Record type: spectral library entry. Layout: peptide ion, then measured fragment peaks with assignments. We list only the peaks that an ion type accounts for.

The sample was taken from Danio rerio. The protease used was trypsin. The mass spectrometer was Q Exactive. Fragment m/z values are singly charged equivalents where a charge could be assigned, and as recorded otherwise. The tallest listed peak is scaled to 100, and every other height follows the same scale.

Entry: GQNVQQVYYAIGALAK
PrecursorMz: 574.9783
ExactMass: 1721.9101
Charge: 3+
Mz: [136.08, 129.10, 147.11, 459.29, 806.47, 643.41, 101.07, 186.09, 572.38, 130.09, 399.20, 169.06, 969.53, 638.29, 313.19, 201.12, 754.38, 655.31, 331.23]
relInt: [100, 22, 22, 21, 20, 19, 13, 13, 12, 9, 8, 8, 8, 7, 7, 6, 5, 5, 4]
label: ["Imm-Y", "y1-H2O", "y1", "y5", "y8", "y7", "Imm-Q", "b2", "y6", "y1-NH3", "b4", "b2-NH3", "y9", "b6-NH3", "int. AIGA", "y2-NH3", "b7", "b6", "y3"]
Reliability: 0.99